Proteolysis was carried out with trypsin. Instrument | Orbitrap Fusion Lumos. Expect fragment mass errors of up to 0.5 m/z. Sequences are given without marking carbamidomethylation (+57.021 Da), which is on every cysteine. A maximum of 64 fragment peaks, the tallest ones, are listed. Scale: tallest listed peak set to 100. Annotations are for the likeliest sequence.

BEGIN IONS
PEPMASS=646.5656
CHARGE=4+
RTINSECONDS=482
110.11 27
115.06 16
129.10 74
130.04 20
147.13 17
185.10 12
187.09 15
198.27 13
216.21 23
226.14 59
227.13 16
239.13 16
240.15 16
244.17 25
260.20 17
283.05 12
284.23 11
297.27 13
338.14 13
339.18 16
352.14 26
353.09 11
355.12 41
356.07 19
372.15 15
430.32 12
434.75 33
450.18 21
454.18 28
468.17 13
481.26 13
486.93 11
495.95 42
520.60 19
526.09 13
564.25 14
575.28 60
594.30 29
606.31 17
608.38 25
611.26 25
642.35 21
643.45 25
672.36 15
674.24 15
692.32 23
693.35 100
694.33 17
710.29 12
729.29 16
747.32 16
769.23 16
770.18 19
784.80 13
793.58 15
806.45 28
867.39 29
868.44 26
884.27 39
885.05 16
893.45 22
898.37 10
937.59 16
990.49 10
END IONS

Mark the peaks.
129.10 (y_1-H2O); 147.13 (y_1); 226.14 (y_2-H2O); 244.17 (y_2); 372.15 (y_3); 495.95 (y_9++); 594.30 (b_5); 606.31 (y_5); 642.35 (parent-H2O++++); 693.35 (y_6 or b_6); 806.45 (y_7); 893.45 (y_8); 990.49 (y_9)

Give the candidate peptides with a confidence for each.
[-17.0265]-QKPQEVPQENGMEDPSISFSKPK (prob. 0.99)

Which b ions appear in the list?
b5.

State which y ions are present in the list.
y1, y2, y3, y5, y7, y8 and y9.